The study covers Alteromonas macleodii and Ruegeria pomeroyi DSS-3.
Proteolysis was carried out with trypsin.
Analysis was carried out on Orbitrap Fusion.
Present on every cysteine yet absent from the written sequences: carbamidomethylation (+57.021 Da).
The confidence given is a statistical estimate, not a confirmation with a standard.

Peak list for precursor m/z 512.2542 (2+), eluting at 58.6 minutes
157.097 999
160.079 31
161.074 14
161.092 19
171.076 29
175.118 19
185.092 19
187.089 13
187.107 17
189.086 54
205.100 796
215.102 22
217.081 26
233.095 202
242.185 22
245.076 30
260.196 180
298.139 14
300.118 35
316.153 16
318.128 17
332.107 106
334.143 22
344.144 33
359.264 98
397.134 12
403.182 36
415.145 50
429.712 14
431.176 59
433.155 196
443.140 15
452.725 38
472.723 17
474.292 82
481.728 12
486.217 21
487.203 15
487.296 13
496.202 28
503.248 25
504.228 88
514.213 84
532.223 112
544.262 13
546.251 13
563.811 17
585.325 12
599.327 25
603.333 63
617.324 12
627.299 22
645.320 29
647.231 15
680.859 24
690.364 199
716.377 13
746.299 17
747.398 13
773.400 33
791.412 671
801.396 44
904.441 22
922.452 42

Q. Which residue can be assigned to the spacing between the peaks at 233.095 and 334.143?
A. The residue mass of threonine (T) is 101.048, which matches the gap of 101.048.

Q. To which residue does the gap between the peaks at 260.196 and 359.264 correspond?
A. gap=99.068; residue=valine (V); residue mass=99.068

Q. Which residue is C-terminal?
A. K, that is, lysine.

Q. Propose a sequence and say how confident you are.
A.
* TMTSEDVLK, 99%

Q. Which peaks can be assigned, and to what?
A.
a2 205.10
y7 791.41
b2 233.10
y6 690.36
int TSED 433.16
y2 260.20
int SED 332.11
y3 359.26
y4 474.29
y5 603.33
int SEDV 431.18
int TS 189.09
y8 922.45
y8-H2O++ 452.73
int TSE-H2O 300.12
int EDV 344.14
y7-H2O 773.40
int ED 245.08
int TS-H2O 171.08
int SE 217.08
precursor-H2O++ 503.25
int DV 215.10
y2-H2O 242.19
y8-H2O 904.44
b3 334.14
int TS-CO 161.09
b7-H2O 746.30
int DV-CO 187.11
int TSE 318.13
b6-H2O 647.23
y5-H2O 585.33

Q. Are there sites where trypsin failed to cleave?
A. No site was missed.

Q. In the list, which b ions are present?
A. b2 and b3.